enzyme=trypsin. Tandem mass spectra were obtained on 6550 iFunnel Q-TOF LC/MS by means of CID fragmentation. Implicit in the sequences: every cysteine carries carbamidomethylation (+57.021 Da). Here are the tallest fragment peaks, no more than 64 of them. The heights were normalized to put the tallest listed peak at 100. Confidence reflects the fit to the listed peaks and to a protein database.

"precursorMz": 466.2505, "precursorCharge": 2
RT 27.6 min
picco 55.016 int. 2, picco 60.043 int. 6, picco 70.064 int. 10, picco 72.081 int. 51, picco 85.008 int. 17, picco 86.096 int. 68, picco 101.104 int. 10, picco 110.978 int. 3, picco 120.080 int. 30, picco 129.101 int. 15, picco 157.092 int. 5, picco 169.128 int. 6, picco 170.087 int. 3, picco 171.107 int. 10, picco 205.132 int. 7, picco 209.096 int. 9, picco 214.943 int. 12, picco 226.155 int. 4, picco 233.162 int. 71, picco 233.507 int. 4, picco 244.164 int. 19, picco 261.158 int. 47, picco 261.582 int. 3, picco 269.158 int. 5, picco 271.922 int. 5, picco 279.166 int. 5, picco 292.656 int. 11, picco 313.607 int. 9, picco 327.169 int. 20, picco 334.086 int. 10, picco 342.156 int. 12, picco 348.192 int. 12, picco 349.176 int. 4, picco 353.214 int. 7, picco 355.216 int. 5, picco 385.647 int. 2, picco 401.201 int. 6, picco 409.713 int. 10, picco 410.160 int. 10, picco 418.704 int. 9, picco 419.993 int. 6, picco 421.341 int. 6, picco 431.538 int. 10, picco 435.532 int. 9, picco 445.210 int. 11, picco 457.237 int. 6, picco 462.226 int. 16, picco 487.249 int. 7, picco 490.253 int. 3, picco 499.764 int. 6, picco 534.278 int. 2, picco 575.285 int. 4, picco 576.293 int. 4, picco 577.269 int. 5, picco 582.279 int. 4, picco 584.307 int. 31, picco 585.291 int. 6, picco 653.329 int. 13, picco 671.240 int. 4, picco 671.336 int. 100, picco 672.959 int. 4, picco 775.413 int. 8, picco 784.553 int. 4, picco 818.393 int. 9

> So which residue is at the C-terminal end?
Lysine, written K.

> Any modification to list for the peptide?
Modifications to report: none.

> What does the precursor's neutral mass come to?
930.486 Da, the result of (m/z minus 1.00728) times 2.

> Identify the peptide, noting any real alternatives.
LFSPDQPK, probability 0.95

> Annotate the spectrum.
y2 244.164 | y4 487.249 | y5 584.307 | y5^2 292.656 | y6 671.336 | y7 818.393 | y7^2 409.713 | b2 261.158 | b3 348.192 | y1-H2O 129.101 | y2-H2O 226.155 | y6-H2O 653.329 | y6-H2O^2 327.169 | a2 233.162 | precursor-H2O^2 457.237 | imm(S) 60.043 | imm(P) 70.064 | imm(L/I) 86.096 | imm(F) 120.080

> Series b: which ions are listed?
b2 and b3.